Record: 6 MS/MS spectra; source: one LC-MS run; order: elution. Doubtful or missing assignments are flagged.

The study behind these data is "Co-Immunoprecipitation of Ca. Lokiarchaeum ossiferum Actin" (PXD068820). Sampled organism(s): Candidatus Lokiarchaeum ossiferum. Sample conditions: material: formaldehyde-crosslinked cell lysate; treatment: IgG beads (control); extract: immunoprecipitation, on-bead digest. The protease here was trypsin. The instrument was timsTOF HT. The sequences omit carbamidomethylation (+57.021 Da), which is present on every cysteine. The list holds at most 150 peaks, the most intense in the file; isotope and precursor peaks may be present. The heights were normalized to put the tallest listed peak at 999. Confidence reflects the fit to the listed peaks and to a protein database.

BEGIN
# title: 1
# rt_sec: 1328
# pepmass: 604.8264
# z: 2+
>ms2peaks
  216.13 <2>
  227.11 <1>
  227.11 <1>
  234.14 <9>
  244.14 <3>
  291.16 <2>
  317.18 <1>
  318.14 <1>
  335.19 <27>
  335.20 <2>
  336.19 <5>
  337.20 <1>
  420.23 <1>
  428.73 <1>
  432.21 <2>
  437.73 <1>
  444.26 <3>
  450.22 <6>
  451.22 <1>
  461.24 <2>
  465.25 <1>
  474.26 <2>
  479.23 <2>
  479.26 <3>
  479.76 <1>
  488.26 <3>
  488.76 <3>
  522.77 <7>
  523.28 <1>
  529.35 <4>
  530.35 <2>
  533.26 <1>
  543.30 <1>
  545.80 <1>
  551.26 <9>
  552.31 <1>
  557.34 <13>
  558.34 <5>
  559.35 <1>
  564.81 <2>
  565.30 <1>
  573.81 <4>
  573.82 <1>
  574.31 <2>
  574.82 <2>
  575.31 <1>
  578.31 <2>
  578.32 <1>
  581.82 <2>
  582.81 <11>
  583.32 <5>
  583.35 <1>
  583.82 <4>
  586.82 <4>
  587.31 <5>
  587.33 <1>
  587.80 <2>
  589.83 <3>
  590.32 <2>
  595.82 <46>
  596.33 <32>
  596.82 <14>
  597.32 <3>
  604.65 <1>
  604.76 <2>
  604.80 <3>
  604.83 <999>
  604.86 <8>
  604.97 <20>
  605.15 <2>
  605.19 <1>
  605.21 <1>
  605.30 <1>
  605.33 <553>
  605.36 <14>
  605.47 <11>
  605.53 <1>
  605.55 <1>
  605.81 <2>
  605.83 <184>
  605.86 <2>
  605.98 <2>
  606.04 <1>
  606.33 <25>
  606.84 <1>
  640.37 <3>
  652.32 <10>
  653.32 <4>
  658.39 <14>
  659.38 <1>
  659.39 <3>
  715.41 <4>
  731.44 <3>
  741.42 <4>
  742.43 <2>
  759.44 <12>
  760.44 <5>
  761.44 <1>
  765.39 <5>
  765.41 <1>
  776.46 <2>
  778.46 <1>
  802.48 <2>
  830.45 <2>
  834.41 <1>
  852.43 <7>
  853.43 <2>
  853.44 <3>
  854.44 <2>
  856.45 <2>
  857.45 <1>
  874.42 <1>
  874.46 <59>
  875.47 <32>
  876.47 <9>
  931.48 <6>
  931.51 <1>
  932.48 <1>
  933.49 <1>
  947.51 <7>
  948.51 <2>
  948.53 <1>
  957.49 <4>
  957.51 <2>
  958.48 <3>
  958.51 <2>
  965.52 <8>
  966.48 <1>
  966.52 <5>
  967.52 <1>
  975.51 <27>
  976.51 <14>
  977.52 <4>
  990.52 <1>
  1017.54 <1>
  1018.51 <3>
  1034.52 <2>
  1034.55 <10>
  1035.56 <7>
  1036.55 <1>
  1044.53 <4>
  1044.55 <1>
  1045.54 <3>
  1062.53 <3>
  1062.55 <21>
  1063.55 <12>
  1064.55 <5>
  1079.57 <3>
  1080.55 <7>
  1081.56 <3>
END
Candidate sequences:
1. SRISITTDTSK, moderate
Measured neutral mass: 1207.638 Da
Peak assignments: 216.13 (y2-H2O) | 227.11 (b2-NH3) | 234.14 (y2) | 244.14 (b2) | 317.18 (y3-H2O) | 335.19 (y3) | 336.19 (y3 M+1) | 337.20 (y3 M+2) | 428.73 (b8-H2O²⁺) | 432.21 (y4-H2O) | 437.73 (b8²⁺) | 444.26 (b4) | 450.22 (y4) | 451.22 (y4 M+1) | 474.26 (y9-H2O²⁺) | 479.26 (b9-H2O²⁺) | 479.76 (b9-H2O²⁺ M+1) | 488.26 (b9²⁺) | 488.76 (b9²⁺ M+1) | 522.77 (b10-H2O²⁺) | 529.35 (a5) | 530.35 (a5 M+1) | 533.26 (y5-H2O) | 551.26 (y5) | 552.31 (y10-H2O²⁺) | 557.34 (b5) | 558.34 (b5 M+1) | 559.35 (b5 M+2) | 595.82 (precursor-H2O²⁺) | 596.33 (precursor-H2O²⁺ M+1) | 596.82 (precursor-H2O²⁺ M+2) | 597.32 (precursor-H2O²⁺ M+3) | 604.83 (precursor²⁺) | 640.37 (b6-H2O) | 652.32 (y6) | 653.32 (y6 M+1) | 658.39 (b6) | 659.39 (b6 M+1) | 731.44 (a7) | 741.42 (b7-H2O) | 742.43 (b7-H2O M+1) | 759.44 (b7) | 760.44 (b7 M+1) | 765.39 (y7) | 834.41 (y8-H2O) | 852.43 (y8) | 853.43 (y8 M+1) | 853.44 (y8 M+1) | 854.44 (y8 M+2) | 856.45 (b8-H2O) | 857.45 (b8-H2O M+1) | 874.46 (b8) | 875.47 (b8 M+1) | 876.47 (b8 M+2) | 947.51 (y9-H2O) | 948.51 (y9-H2O M+1) | 957.49 (b9-H2O) | 958.48 (b9-NH3) | 965.52 (y9) | 966.52 (y9 M+1) | 967.52 (y9 M+2) | 975.51 (b9) | 976.51 (b9 M+1) | 977.52 (b9 M+2) | 1034.55 (a10) | 1035.56 (a10 M+1) | 1044.53 (b10-H2O) | 1045.54 (b10-H2O M+1) | 1062.55 (b10) | 1063.55 (b10 M+1) | 1064.55 (b10 M+2)

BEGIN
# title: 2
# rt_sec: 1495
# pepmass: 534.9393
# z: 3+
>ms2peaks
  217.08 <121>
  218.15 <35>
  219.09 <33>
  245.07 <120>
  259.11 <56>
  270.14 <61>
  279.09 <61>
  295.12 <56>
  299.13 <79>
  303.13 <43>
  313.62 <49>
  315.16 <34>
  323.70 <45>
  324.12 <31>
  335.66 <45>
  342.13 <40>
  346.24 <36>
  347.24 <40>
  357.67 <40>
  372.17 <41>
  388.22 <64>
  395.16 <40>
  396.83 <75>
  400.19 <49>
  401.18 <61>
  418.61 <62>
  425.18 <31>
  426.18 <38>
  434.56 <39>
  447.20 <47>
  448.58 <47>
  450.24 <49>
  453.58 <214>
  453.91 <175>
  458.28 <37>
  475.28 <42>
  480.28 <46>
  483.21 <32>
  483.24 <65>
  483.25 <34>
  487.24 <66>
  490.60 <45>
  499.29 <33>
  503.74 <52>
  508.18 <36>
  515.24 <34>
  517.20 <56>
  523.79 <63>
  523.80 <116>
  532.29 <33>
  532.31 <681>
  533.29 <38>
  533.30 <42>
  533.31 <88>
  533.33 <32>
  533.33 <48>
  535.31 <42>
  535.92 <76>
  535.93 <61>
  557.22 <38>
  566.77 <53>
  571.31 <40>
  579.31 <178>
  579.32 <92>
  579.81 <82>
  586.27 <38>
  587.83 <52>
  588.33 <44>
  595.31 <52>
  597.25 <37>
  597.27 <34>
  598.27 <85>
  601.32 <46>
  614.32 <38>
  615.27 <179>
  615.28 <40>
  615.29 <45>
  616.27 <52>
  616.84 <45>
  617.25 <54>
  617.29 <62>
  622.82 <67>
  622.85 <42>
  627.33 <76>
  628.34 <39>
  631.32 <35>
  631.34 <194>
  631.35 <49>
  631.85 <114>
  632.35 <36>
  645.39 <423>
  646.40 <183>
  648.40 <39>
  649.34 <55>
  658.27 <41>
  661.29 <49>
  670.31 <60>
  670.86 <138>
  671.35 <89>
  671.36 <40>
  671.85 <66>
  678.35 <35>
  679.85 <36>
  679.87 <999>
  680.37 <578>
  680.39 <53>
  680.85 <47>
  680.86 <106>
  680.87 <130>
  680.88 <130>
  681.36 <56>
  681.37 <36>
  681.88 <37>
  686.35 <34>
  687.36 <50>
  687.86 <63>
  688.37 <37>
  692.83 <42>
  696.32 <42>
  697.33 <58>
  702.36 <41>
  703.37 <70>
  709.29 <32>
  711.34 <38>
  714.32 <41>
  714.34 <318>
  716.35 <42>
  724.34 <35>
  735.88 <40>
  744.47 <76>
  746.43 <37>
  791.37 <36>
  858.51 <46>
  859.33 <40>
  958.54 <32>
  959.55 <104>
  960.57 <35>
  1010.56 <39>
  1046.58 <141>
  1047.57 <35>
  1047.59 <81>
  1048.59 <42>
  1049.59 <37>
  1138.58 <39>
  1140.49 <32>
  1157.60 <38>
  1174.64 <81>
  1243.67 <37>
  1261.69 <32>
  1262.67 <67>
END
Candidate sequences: unassigned
Measured neutral mass: 1601.796 Da

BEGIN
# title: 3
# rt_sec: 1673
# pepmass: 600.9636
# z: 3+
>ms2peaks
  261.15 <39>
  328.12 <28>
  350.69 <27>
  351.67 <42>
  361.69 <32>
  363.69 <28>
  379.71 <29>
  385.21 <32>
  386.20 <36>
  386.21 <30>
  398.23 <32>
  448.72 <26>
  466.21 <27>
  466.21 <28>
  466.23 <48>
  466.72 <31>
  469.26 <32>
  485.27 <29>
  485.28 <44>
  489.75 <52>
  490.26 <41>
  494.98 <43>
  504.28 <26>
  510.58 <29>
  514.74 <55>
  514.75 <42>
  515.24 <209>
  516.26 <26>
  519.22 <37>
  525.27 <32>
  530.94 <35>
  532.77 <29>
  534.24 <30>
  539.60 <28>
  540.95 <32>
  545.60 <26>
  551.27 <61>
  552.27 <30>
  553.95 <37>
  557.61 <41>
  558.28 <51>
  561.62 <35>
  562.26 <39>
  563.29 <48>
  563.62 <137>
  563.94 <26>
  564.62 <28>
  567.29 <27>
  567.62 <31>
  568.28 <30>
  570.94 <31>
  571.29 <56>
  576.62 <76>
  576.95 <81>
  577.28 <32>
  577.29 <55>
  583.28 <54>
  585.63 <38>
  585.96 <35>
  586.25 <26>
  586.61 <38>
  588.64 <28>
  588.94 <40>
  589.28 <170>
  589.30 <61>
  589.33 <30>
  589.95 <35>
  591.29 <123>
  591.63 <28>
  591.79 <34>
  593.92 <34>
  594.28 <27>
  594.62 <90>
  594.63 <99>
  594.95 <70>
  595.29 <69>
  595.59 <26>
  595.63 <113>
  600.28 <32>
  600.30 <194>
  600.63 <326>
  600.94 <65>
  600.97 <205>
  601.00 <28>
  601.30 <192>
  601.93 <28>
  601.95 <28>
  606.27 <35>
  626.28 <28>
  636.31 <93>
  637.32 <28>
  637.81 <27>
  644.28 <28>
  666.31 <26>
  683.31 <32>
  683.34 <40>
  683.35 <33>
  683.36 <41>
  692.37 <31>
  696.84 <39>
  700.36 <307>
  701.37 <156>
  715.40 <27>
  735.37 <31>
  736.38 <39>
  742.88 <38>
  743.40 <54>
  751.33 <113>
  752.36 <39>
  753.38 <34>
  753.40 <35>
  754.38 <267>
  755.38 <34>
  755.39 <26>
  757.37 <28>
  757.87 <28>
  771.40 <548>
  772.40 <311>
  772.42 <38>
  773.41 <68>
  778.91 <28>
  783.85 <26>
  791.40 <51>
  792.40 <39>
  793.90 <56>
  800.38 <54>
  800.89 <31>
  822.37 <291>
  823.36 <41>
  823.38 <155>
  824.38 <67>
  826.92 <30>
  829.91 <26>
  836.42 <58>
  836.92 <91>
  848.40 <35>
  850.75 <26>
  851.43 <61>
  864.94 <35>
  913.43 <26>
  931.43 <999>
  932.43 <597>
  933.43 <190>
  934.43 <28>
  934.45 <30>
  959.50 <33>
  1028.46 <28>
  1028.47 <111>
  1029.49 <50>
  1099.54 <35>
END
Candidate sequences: unassigned
Measured neutral mass: 1799.869 Da

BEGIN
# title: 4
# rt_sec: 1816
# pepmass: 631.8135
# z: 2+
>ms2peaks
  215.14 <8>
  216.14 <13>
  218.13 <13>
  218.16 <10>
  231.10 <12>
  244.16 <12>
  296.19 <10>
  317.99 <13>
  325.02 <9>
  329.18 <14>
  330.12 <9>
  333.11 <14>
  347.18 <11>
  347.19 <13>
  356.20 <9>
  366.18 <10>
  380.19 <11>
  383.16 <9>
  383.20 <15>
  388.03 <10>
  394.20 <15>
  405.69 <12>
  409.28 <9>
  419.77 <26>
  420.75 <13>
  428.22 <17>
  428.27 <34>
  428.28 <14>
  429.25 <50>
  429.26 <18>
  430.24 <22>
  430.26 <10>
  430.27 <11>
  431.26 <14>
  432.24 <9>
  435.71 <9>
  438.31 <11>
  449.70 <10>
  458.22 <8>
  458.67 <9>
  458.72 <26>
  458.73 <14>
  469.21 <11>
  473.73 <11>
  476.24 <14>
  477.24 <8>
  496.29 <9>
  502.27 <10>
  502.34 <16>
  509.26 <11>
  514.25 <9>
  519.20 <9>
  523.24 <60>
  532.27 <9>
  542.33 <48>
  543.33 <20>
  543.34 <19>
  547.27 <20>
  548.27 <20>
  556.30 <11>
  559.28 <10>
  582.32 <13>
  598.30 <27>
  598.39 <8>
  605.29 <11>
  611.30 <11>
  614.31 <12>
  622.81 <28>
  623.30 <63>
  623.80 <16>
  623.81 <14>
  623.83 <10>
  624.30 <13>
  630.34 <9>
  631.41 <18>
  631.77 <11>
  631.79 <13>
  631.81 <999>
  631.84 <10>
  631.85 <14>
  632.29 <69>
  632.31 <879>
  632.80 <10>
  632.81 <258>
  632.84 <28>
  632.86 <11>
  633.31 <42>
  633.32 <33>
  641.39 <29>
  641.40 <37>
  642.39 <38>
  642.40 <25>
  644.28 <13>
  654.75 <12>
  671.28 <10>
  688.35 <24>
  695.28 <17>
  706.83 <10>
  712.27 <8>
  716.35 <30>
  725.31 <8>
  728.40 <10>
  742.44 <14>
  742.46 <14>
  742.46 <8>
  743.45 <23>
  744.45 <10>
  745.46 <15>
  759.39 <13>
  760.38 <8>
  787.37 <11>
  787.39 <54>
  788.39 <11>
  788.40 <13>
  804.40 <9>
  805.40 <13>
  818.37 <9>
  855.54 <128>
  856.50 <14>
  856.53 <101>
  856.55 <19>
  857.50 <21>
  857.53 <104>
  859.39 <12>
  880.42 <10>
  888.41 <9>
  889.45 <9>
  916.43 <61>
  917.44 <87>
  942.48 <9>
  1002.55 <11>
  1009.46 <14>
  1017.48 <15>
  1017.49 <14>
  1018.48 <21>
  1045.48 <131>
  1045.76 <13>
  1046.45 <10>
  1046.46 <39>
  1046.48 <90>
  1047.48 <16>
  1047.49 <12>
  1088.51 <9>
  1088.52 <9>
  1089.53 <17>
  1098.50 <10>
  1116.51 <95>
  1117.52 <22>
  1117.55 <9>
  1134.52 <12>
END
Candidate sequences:
1. PREFWAEEAK, very strong
Mods: none
Protein's organism: Candidatus Lokiarchaeum
Measured neutral mass: 1261.612 Da
Peak assignments: 329.18 (y3-H2O) | 347.19 (y3) | 366.18 (b3-NH3) | 383.20 (b3) | 394.20 (b6²⁺) | 458.22 (y4-H2O) | 458.72 (b7²⁺) | 476.24 (y4) | 523.24 (b8²⁺) | 547.27 (y5) | 622.81 (precursor-H2O²⁺) | 623.30 (precursor-NH3²⁺) | 623.80 (precursor-NH3²⁺ M+1) | 624.30 (precursor-NH3²⁺ M+2) | 631.81 (precursor²⁺) | 688.35 (a5) | 716.35 (b5) | 759.39 (a6) | 787.39 (b6) | 788.39 (b6 M+1) | 880.42 (y7) | 916.43 (b7) | 1009.46 (y8) | 1017.48 (a8) | 1045.48 (b8) | 1088.52 (a9) | 1098.50 (b9-H2O) | 1116.51 (b9) | 1117.52 (b9 M+1)

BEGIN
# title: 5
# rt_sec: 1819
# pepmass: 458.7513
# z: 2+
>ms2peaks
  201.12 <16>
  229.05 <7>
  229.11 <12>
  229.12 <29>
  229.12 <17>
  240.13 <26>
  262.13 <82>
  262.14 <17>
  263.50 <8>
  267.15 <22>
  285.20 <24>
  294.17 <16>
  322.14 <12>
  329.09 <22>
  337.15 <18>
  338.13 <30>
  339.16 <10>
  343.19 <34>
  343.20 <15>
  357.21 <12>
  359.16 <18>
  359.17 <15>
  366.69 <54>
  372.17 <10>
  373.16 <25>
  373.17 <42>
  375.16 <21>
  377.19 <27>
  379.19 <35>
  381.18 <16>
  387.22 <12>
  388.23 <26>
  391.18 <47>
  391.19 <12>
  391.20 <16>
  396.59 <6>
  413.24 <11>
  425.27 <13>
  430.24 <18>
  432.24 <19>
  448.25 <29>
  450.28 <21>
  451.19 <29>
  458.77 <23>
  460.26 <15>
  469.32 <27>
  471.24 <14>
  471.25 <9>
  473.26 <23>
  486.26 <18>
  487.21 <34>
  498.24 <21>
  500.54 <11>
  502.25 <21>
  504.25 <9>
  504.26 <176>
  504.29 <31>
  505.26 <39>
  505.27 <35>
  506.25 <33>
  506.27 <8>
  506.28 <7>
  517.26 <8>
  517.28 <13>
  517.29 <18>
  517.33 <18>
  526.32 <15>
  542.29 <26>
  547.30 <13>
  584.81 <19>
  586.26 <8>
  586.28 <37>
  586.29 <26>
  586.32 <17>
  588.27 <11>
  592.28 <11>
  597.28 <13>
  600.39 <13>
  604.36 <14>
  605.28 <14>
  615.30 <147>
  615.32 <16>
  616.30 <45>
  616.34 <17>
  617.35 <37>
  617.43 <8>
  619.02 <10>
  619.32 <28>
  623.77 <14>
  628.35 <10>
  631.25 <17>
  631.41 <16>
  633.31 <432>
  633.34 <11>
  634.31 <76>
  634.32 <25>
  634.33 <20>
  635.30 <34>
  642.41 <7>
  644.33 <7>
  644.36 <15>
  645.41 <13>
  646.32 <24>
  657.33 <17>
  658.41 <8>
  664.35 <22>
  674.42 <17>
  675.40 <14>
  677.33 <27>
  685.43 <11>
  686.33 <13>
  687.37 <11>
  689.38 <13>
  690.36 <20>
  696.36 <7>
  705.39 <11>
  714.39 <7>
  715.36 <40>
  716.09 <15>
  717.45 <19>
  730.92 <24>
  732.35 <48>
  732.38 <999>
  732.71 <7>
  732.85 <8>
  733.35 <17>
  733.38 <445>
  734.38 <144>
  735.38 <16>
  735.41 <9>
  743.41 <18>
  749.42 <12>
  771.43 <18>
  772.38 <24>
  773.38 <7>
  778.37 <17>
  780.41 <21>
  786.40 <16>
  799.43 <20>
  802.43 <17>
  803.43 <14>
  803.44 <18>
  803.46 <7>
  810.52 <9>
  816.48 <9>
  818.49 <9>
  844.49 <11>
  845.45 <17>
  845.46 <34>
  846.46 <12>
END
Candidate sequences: unidentified
Measured neutral mass: 915.488 Da

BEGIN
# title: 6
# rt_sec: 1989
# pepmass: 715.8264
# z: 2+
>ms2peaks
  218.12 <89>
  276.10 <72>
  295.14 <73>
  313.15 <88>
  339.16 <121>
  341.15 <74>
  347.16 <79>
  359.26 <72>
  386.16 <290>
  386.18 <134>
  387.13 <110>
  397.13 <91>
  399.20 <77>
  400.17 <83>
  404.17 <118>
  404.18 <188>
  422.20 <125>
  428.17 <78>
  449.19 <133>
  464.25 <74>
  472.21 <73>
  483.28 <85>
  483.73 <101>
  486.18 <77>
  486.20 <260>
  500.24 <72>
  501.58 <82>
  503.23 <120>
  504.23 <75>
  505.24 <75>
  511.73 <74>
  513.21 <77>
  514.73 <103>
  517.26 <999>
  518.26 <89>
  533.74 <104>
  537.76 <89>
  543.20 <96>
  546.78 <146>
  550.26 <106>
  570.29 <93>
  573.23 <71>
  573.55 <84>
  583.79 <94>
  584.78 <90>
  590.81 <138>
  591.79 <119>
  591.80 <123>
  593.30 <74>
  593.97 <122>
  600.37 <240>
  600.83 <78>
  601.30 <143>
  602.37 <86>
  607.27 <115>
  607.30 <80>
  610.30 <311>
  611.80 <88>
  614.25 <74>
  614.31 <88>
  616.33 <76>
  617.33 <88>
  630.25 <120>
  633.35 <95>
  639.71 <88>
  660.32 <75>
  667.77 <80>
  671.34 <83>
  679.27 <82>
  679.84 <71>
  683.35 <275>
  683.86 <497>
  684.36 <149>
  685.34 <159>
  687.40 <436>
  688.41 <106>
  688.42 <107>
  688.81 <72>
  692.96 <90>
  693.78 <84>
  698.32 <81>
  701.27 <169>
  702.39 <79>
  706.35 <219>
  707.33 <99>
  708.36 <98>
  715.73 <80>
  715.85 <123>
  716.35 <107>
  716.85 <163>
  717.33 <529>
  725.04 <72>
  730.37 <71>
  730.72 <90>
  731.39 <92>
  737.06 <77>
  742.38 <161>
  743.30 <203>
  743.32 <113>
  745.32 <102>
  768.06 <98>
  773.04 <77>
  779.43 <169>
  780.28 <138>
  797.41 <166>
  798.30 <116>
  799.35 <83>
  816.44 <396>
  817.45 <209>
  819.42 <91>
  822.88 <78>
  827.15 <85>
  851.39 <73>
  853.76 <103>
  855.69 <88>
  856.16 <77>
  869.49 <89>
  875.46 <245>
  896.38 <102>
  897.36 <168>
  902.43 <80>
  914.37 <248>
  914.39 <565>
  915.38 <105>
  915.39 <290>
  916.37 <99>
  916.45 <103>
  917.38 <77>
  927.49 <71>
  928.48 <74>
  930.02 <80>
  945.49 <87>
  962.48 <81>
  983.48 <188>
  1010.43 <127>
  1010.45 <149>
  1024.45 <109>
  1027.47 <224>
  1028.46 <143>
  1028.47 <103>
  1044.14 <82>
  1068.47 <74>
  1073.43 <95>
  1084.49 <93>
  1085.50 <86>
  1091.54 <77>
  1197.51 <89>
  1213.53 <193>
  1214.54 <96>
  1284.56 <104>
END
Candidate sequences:
1. DDPSQSANVLGEAQ, very strong
Mods: none
Protein's organism: Staphylococcus aureus
Measured neutral mass: 1429.638 Da
Peak assignments: 218.12 (y2) | 295.14 (internal PSQ-H2O) | 313.15 (internal PSQ) | 386.16 (y4-H2O) | 404.18 (y4) | 500.24 (y5-NH3) | 517.26 (y5) | 518.26 (y5 M+1) | 543.20 (b5) | 616.33 (y6) | 630.25 (b6) | 701.27 (b7) | 730.37 (y7) | 798.30 (b8-NH3) | 896.38 (b9-H2O) | 897.36 (b9-NH3) | 914.39 (b9) | 915.39 (b9 M+1) | 1010.45 (b10-NH3) | 1027.47 (b10) | 1028.47 (b10 M+1) | 1084.49 (b11) | 1213.53 (b12) | 1214.54 (b12 M+1) | 1284.56 (b13)